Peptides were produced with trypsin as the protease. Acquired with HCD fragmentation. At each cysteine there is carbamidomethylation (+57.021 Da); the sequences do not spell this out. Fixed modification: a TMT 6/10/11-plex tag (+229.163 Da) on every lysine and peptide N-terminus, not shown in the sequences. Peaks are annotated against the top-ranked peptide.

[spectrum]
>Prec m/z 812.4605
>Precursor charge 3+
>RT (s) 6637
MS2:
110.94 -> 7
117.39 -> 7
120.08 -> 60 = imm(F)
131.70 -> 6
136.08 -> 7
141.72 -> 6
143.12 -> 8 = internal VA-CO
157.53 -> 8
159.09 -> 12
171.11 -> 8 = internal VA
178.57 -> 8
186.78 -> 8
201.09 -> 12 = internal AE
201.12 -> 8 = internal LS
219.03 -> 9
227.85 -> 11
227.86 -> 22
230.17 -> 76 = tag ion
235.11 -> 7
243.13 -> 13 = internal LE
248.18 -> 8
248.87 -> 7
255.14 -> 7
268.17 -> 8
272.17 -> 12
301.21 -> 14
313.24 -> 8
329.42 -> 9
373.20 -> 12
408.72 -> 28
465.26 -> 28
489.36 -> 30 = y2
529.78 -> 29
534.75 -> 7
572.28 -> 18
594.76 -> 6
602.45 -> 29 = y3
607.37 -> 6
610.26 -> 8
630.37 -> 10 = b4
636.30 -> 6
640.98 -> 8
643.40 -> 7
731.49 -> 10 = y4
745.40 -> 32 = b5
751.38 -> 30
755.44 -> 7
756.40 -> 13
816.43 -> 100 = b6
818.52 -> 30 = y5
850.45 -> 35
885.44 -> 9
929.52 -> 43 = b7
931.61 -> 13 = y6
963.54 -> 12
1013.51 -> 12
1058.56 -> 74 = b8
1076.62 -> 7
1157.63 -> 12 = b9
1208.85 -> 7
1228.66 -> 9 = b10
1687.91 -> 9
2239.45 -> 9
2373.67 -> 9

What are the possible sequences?
#1 LASEDALEVAEFLSELKI (confident)

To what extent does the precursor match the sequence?
Theory gives m/z 812.4610; the error is then -0.6 ppm.

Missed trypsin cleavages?
Uncut after K17; total 1.